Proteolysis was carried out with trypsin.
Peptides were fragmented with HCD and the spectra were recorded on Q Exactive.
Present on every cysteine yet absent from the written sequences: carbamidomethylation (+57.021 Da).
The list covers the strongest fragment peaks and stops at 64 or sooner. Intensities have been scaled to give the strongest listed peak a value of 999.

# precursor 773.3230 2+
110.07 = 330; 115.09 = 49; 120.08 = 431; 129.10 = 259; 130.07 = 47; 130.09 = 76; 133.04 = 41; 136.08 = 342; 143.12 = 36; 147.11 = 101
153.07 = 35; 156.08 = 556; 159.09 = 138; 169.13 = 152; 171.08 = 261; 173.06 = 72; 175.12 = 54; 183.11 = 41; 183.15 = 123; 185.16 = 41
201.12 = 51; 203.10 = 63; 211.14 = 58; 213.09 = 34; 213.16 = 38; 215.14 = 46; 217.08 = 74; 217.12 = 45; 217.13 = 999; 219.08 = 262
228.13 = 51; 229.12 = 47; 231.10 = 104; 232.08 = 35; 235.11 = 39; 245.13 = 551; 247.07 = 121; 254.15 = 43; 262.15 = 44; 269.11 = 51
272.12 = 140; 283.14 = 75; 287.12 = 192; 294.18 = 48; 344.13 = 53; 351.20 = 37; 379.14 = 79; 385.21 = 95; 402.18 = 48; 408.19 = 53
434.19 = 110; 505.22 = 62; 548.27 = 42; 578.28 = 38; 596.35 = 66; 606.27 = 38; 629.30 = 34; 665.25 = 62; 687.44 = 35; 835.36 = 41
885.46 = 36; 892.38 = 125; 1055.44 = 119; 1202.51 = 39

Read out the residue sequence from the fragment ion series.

Neutral mass 1544.631 Da (precursor m/z 773.3230, 2+).

Reading the y ions from the C-terminus, with water plus a proton (19.018) as the start:
y1 156.08: +137.06 = H
y2 287.12: +131.04 = M
y3 434.19: +147.07 = F
y4 505.22: +71.03 = A
y5 665.25: +160.03 = C(+57.02)
y7 835.36: +170.11 = a mass that would fit A + V, or G + L/I
y8 892.38: +57.02 = G
y9 1055.44: +163.06 = Y
y10 1202.51: +147.07 = F
What is left from the last y ion to MH+: 343.13 = a gap, not read here

The b-ion series, read from the N-terminus, with a start of 1.007 (one proton):
b2 247.07: +246.06 = a mass that would fit D + M
b3 344.13: +97.06 = P

What the steps support is {246.06}PFYG{170.11}CAFMH; they leave the rest open.

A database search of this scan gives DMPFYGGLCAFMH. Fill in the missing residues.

246.06: DM, 246.067 by calculation
170.11: GL, 170.106 by calculation
Its calculated mass is 1544.625 Da, and the precursor gives 1544.631.

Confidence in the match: 99%
Assigned peaks: 110.07 (imm H); 120.08 (imm F); 133.04 (imm C(cam)); 136.08 (imm Y); 156.08 (y1); 219.08 (a2); 228.13 (internal GGL); 247.07 (b2); 269.11 (y2-H2O); 287.12 (y2); 344.13 (b3); 379.14 (internal CAF); 402.18 (internal GLCA); 408.19 (internal PFY); 434.19 (y3); 505.22 (y4); 665.25 (y5); 835.36 (y7); 892.38 (y8); 1055.44 (y9); 1202.51 (y10)